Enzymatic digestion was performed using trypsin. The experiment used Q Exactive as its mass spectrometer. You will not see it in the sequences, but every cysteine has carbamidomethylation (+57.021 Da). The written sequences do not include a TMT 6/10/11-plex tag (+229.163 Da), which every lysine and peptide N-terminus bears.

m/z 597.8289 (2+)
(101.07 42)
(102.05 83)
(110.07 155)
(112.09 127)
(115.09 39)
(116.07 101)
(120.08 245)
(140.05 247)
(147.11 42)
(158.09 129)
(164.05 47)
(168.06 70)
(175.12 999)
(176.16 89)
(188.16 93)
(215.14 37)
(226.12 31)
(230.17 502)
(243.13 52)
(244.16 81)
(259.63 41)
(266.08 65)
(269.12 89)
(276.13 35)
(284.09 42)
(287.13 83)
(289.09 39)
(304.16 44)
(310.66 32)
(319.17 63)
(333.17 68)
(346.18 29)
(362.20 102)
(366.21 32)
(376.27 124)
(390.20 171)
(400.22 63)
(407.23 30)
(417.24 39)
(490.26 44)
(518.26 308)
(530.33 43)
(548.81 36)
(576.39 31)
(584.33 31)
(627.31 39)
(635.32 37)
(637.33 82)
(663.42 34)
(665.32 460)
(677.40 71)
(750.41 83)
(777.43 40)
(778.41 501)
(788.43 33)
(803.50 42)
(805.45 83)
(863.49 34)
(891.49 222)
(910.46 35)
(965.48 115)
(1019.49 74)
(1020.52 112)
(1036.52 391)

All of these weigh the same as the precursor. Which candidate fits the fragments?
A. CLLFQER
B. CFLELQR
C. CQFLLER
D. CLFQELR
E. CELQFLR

Option C: CQFLLER. Count of matched b and y ions: 6 for A, 4 for B, 11 for C, 6 for D and 4 for E.

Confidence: high, 99%
What each peak is: 175.12 = y1+ +R, 304.16 = y2+ +E, 417.24 = y3+ +L, 530.33 = y4+ +L, 677.40 = y5+ +F, 805.45 = y6+ +Q, 390.20 = b1+ +C, 518.26 = b2+ +Q, 665.32 = b3+ +F, 778.41 = b4+ +L, 891.49 = b5+ +L, 158.09 = y1-NH3+, 287.13 = y2-NH3+, 400.22 = y3-NH3+, 788.43 = y6-NH3+, 362.20 = a1+, 490.26 = a2+, 637.33 = a3+, 750.41 = a4+, 863.49 = a5+, 215.14 = LE-CO internal, 243.13 = LE internal, 276.13 = QF internal, 101.07 = Q immonium, 102.05 = E immonium, 112.09 = R-NH3 immonium, 120.08 = F immonium, 230.17 = cleaved tag